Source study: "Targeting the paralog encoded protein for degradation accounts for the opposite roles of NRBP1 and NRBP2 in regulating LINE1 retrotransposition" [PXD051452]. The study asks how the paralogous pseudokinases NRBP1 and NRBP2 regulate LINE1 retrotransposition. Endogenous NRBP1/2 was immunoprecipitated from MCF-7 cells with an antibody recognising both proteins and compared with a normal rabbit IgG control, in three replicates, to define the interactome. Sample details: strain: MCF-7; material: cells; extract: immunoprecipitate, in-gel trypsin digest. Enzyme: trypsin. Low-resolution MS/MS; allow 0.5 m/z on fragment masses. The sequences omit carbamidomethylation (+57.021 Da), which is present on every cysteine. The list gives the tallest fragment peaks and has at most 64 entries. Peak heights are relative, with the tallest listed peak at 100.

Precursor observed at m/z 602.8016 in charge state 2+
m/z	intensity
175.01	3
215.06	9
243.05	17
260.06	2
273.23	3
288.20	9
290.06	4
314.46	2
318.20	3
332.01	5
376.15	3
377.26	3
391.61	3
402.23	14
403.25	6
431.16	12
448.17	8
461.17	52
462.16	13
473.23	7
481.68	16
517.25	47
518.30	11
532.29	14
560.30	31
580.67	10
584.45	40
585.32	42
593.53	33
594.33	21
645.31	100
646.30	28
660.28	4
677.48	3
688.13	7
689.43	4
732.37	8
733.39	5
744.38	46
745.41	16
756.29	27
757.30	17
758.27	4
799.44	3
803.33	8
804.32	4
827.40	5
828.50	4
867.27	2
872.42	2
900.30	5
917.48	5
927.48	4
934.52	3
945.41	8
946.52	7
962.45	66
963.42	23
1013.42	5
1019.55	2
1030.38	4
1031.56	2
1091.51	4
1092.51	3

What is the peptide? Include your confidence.
LEW[Dioxidation]VQDNIR
Confidence in the match: 0.90

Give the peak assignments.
[(175.01, "y1"), (288.20, "y2"), (402.23, "y3"), (517.25, "y4"), (645.31, "y5"), (744.38, "y6"), (962.45, "y7"), (481.68, "y7(2+)"), (1091.51, "y8"), (243.05, "b2"), (461.17, "b3"), (560.30, "b4"), (803.33, "b6"), (917.48, "b7"), (1030.38, "b8"), (945.41, "y7-NH3"), (900.30, "b7-NH3"), (1013.42, "b8-NH3"), (215.06, "a2"), (532.29, "a4"), (660.28, "a5"), (593.53, "precursor-H2O(2+)"), (462.16, "b3 13C"), (518.30, "y4 13C"), (646.30, "y5 13C"), (745.41, "y6 13C"), (804.32, "b6 13C"), (963.42, "y7 13C"), (1031.56, "b8 13C"), (1092.51, "y8 13C")]

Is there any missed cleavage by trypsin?
No, none.

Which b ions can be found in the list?
b2, b3, b4, b6, b7 and b8.

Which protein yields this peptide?
Pre-mRNA-processing factor 6 (PRPF6, O94906), residues 684 to 692.